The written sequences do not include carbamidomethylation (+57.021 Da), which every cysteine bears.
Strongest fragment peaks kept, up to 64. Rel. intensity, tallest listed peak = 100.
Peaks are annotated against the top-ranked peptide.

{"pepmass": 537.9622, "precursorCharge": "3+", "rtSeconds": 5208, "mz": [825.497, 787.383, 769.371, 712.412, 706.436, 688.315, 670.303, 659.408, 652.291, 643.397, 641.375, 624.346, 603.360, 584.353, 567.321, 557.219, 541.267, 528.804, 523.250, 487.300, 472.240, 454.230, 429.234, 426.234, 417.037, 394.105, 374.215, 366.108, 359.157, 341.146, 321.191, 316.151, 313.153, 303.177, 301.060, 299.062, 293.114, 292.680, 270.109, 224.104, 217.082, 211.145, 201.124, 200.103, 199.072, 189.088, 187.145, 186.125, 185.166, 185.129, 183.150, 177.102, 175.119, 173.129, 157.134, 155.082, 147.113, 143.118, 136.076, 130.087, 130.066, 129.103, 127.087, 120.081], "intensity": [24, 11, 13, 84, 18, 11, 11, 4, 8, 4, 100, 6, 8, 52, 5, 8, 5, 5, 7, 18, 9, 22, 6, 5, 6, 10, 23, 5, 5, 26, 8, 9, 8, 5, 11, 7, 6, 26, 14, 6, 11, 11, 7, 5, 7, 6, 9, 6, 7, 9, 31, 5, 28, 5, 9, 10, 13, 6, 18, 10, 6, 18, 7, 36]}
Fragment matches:
y6+: 641.375
y7+: 712.412
y5+: 584.353
int PL-CO: 183.150
y1+: 175.119
b4-H2O+: 341.146
y5++: 292.680
y8+: 825.497
y3+: 374.215
b5-H2O+: 454.230
y4+: 487.300
b3-H2O+: 270.109
b8-H2O+: 769.371
b8+: 787.383
b7+: 688.315
b7-H2O+: 670.303
b2+: 217.082
int PL: 211.145
int GP: 155.082
int SEV: 316.151
b5+: 472.240
int AL-CO: 157.134
int AL: 185.129
y6++: 321.191
int LS: 201.124
b2-H2O+: 199.072
int GP-CO: 127.087
y6-NH3+: 624.346
int LSEV: 429.234
a2+: 189.088
b4+: 359.157
int LS-CO: 173.129
y2+: 303.177
int AQ: 200.103
y5-NH3+: 567.321
b6-H2O+: 541.267
Suggested sequence: ESAALSEVLAGPLAQR
Match probability: 99%
Monoisotopic mass: 1610.8628 Da | Taxon: Homo sapiens

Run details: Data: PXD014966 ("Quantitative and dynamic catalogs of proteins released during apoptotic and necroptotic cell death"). Sample from Homo sapiens. Digestion: trypsin. Acquired with HCD fragmentation.